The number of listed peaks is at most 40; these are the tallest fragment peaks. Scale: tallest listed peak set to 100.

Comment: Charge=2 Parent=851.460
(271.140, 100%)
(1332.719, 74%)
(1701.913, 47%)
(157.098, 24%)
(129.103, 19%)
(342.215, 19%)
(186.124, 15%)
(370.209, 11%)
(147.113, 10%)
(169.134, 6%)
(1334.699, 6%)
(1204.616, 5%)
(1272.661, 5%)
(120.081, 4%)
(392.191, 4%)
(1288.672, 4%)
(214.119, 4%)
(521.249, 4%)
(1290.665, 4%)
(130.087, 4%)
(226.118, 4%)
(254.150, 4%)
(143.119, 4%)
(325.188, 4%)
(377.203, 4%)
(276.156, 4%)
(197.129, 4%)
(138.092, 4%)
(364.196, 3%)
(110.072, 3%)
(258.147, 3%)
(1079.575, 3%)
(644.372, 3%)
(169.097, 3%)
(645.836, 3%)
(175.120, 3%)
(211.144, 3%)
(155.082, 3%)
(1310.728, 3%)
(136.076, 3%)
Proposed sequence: not identified

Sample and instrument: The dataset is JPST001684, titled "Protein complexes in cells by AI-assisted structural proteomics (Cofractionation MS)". Origin (species): Bacillus subtilis subsp. subtilis str. 168. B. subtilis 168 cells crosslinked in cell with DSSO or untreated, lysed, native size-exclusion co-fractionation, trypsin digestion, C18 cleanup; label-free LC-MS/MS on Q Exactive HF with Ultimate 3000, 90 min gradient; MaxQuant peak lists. Conditions of this sample: strain: 168. The peptides come from proteins digested with trypsin.